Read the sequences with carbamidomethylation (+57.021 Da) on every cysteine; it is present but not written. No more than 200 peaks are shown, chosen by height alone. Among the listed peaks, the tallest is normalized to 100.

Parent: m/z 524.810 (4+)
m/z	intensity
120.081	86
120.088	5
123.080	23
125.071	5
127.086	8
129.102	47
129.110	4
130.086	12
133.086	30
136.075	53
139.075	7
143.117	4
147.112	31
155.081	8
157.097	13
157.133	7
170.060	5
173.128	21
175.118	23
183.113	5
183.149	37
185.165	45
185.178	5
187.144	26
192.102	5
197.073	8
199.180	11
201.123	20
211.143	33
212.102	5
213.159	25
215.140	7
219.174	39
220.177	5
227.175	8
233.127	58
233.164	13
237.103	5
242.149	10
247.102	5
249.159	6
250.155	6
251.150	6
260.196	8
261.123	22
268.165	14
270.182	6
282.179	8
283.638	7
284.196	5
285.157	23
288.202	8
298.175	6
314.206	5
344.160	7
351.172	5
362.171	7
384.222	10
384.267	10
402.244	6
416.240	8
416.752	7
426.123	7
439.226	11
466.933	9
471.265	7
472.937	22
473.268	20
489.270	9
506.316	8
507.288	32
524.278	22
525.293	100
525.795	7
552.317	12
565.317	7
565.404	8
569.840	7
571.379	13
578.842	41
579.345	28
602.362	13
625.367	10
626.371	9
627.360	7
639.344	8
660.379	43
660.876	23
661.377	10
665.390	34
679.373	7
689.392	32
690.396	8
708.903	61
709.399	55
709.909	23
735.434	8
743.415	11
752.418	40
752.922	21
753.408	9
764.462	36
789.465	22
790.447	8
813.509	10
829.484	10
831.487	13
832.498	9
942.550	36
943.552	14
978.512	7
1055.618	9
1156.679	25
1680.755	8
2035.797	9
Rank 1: VLLGPLSPYTIEFLRHLK
P(correct): 99%
Modifications: none
Molecular formula: C101H162N24O24
Theoretical neutral mass: 2095.2194 Da
Protein: RNA 3'-terminal phosphate cyclase-like protein (RCL1, Q9Y2P8)
Residues: 315-332
Species: Homo sapiens
Residues whose order the peaks leave open: V1-L2, L3-L6, T10-I11, F13-H16
Peak labels:
| m/z | ion |
|---|---|
| 120.081 | immonium F |
| 708.903 | y11^2+ |
| 709.399 | y11^2+ isotope |
| 136.075 | immonium Y |
| 129.102 | y1-H2O |
| 185.165 | a2 |
| 660.379 | y10^2+ |
| 578.842 | y9^2+ |
| 752.418 | y12^2+ |
| 942.550 | y7 |
| 147.112 | y1 |
| 579.345 | y9^2+ isotope |
| 1156.679 | y9 |
| 213.159 | b2 |
| 660.876 | y10^2+ isotope |
| 472.937 | y11^3+ |
| 752.922 | y12^2+ isotope |
| 473.268 | y11^3+ isotope |
| 268.165 | int. LGP |
| 943.552 | y7 isotope |
| 130.086 | y1-NH3 |
| 743.415 | y12-H2O^2+ |
| 813.509 | y6 |
| 661.377 | y10^2+ 2nd isotope |
| 260.196 | y2 |
| 569.840 | y9-H2O^2+ |
| 362.171 | int. PYT |
| 344.160 | int. PYT-H2O |
| 298.175 | int. PLS |
| 284.196 | int. LLG |

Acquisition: The sample was sourced from Homo sapiens. Sample details: run type: fraction series; strain: HEK293; material: cells; dose: 1 mg peptide; fraction: 06. The protein sample was treated with trypsin for digestion. These are HCD spectra.